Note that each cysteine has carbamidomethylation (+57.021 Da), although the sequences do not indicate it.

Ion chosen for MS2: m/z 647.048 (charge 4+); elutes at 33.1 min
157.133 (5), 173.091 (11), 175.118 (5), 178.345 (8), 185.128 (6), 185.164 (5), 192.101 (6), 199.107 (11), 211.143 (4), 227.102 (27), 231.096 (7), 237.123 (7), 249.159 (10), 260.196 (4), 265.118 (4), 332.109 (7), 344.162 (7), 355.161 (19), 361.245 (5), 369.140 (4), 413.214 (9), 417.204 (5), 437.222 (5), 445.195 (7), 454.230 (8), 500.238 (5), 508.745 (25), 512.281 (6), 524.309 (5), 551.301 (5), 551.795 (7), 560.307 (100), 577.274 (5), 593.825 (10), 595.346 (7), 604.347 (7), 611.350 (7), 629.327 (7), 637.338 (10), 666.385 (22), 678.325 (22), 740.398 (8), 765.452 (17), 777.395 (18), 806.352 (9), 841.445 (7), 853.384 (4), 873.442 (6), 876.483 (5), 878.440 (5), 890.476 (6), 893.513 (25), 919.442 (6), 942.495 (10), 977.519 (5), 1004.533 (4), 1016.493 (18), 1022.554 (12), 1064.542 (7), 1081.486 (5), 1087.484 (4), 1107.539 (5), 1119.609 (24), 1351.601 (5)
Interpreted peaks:
237.123: a2
265.118: b2
413.214: y3
512.281: y4
611.350: y5
740.398: y6
841.445: y7
942.495: y8
1087.484: y18-H2O++
1351.601: b11
Sequences that fit: {"YTENEIHSVYDYETTEVVHEK": "high, 90%"}
Calculated mass: 2584.1605 Da
Looks chimeric with: ATPEQVAAYTLK (2+, m/z 646.35): b2 173.091, y2 260.196, y3 361.245, y4 524.309, y5 595.346, y6 666.385, y7 765.452, y8 893.513, y9 1022.554, y10 1119.609

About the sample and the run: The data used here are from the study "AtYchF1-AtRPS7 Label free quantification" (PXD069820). Species: Arabidopsis thaliana. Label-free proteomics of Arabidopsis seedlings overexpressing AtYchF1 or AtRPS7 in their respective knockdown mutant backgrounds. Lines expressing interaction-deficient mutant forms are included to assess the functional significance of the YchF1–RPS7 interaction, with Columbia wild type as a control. Sample conditions: material: whole seedlings; time: 11 days old. Digestion was done with trypsin. Fragment spectra were generated by HCD and measured on Orbitrap Fusion Lumos.